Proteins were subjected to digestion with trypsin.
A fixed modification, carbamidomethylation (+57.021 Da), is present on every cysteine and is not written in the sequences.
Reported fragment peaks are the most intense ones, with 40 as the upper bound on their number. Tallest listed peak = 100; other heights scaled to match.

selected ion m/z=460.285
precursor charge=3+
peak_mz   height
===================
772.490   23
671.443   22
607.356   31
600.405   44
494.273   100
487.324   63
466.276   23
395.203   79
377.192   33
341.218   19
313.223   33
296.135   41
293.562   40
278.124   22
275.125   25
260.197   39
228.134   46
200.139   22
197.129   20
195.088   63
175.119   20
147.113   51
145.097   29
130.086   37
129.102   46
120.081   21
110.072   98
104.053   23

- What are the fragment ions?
  147.113 = y1 +K, 260.197 = y2 +L, 487.324 = y5 +GGI, 600.405 = y6 +L, 671.443 = y7 +A, 772.490 = y8 +T, 195.088 = b2 +HG, 296.135 = b3 +T, 395.203 = b4 +V, 494.273 = b5 +V, 607.356 = b6 +L, 129.102 = y1-18, 130.086 = y1-17, 278.124 = b3-18, 377.192 = b4-18, 466.276 = b10-18(2+), 228.134 = internal LGG, 341.218 = internal LGGI, 110.072 = Imm-H

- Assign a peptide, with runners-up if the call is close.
  HGTVVLTALGGILK
Estimated probability: 99%

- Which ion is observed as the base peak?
  The ion at m/z 494.273 is b5, corresponding to the first 5 residues (HGTVV), charge 1+.

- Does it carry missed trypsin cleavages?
  None.

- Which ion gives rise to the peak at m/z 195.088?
  Identity of m/z 195.088: b2 - the first 2 residues (HG), charge 1+.